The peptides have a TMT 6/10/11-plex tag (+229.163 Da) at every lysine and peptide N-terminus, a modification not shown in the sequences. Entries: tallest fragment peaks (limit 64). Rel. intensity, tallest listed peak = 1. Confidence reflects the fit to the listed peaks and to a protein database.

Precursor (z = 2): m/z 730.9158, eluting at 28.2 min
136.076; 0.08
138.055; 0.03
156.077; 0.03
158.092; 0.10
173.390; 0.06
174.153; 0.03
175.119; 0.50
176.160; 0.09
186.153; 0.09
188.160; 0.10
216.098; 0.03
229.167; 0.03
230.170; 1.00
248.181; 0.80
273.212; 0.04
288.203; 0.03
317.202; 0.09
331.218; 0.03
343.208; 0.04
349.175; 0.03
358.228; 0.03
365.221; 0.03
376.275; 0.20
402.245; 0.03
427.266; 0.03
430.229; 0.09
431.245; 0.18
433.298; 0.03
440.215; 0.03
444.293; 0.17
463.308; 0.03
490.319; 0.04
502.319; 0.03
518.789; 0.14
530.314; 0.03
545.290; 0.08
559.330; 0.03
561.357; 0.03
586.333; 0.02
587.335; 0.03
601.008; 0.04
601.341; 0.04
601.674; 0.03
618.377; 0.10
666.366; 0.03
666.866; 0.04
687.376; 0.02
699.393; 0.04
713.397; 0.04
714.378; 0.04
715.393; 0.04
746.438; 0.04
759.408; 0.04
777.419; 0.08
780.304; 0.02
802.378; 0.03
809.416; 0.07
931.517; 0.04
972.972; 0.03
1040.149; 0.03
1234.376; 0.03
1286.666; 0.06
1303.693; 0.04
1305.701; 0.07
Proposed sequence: SNVGQQGAGGK (secure)
Modifications: only the fixed ones
Mass error: +1.5 ppm
Intensity explained: 34%
Bonds covered: 10 of 10
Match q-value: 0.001
Protein: Z band alternatively spliced PDZ-motif protein 52, isoform T (Zasp52, G3JX29)
Protein positions: 436-446
Taxon: Drosophila melanogaster
Residues whose order the peaks leave open: none
Peak annotations:
136.076; 0.08 <?>
138.055; 0.03 <?>
156.077; 0.03 <?>
158.092; 0.10 <?>
173.390; 0.06 <?>
174.153; 0.03 <?>
175.119; 0.50 <?>
176.160; 0.09 <?>
186.153; 0.09 <?>
188.160; 0.10 <?>
216.098; 0.03 <?>
229.167; 0.03 <?>
230.170; 1.00 <whole tag>
248.181; 0.80 <?>
273.212; 0.04 <?>
288.203; 0.03 <?>
317.202; 0.09 <b1>
331.218; 0.03 <?>
343.208; 0.04 <?>
349.175; 0.03 <?>
358.228; 0.03 <?>
365.221; 0.03 <?>
376.275; 0.20 <y1>
402.245; 0.03 <?>
427.266; 0.03 <?>
430.229; 0.09 <?>
431.245; 0.18 <b2>
433.298; 0.03 <y2>
440.215; 0.03 <?>
444.293; 0.17 <?>
463.308; 0.03 <?>
490.319; 0.04 <y3>
502.319; 0.03 <a3>
518.789; 0.14 <?>
530.314; 0.03 <b3>
545.290; 0.08 <?>
559.330; 0.03 <?>
561.357; 0.03 <y4>
586.333; 0.02 <?>
587.335; 0.03 <b4>
601.008; 0.04 <?>
601.341; 0.04 <?>
601.674; 0.03 <?>
618.377; 0.10 <y5>
666.366; 0.03 <?>
666.866; 0.04 <?>
687.376; 0.02 <?>
699.393; 0.04 <?>
713.397; 0.04 <?>
714.378; 0.04 <?>
715.393; 0.04 <b5>
746.438; 0.04 <y6>
759.408; 0.04 <?>
777.419; 0.08 <?>
780.304; 0.02 <?>
802.378; 0.03 <?>
809.416; 0.07 <?>
931.517; 0.04 <y8>
972.972; 0.03 <?>
1040.149; 0.03 <?>
1234.376; 0.03 <?>
1286.666; 0.06 <?>
1303.693; 0.04 <?>
1305.701; 0.07 <?>

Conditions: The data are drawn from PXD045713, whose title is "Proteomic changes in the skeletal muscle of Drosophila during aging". Origin (species): Drosophila melanogaster. Peptides were generated by digestion with trypsin. Spectra were acquired by HCD fragmentation; the instrument was Orbitrap Fusion.